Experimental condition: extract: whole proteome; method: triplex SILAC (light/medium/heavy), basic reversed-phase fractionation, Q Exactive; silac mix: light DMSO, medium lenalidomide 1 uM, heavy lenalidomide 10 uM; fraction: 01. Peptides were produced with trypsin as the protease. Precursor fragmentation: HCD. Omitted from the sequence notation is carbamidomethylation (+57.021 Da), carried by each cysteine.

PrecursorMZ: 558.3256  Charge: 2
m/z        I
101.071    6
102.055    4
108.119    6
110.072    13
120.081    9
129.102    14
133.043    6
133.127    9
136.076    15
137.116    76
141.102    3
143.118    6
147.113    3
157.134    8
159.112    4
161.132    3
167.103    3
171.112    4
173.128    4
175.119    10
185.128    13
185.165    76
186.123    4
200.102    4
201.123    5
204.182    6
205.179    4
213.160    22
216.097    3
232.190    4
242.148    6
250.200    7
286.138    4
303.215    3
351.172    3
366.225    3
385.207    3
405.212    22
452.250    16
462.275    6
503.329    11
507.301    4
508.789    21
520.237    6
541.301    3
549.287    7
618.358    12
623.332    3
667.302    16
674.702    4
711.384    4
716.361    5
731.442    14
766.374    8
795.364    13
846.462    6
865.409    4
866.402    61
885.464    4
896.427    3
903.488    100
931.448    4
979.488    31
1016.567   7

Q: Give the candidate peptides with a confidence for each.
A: VIGDLDTVKR (0.99)

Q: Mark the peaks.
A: 175.119 y1 +R; 303.215 y2 +K; 503.329 y4 +TV; 618.358 y5 +D; 731.442 y6 +L; 366.225 y6 2+; 846.462 y7 +D; 903.488 y8 +G; 452.250 y8 2+; 1016.567 y9 +I; 508.789 y9 2+; 213.160 b2 +VI; 385.207 b4 +GD; 185.165 a2; 286.138 internal IGD